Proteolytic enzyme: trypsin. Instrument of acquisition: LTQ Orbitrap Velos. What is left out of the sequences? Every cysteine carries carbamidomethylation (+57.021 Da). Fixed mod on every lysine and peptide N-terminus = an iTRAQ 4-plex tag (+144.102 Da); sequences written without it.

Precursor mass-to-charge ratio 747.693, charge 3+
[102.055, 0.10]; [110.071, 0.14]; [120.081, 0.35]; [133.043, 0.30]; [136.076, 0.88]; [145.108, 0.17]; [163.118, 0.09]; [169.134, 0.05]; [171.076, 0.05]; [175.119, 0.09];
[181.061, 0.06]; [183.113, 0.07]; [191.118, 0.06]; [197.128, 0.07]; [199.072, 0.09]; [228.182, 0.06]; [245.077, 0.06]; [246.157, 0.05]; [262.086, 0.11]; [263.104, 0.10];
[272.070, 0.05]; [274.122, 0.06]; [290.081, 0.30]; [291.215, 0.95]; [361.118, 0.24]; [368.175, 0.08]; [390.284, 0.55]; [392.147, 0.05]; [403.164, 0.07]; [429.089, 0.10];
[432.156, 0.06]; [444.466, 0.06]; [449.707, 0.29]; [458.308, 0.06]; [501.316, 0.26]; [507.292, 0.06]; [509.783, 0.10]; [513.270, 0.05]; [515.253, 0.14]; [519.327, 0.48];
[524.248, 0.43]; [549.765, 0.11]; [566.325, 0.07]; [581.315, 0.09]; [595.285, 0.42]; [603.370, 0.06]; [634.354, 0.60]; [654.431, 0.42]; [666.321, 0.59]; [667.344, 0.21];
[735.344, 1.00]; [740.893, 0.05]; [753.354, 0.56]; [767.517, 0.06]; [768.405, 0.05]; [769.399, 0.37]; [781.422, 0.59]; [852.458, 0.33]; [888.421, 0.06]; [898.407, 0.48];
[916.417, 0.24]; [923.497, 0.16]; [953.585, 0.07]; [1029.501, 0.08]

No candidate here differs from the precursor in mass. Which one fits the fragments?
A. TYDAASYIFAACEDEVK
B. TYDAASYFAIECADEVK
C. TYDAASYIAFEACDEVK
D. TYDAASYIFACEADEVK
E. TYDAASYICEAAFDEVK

Candidate E, TYDAASYICEAAFDEVK.

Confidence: confident
Ion assignments:
102.06,E immonium
120.08,F immonium
133.04,C(cam) immonium
136.08,Y immonium
145.11,intact tag
245.08,DE internal
246.16,b1
262.09,CE-CO internal
263.10,FD internal
272.07,CE-H2O internal
274.12,IC internal
290.08,CE internal
291.22,y1
361.12,CEA internal
390.28,y2
392.15,FDE internal
403.16,ICE internal
432.16,CEAA internal
501.32,y3-H2O
519.33,y3
524.25,b3
595.29,b4
634.35,y4
666.32,b5
735.34,b6-H2O
753.35,b6
781.42,y5
852.46,y6
888.42,a7
898.41,b7-H2O
916.42,b7
923.50,y7
1029.50,b8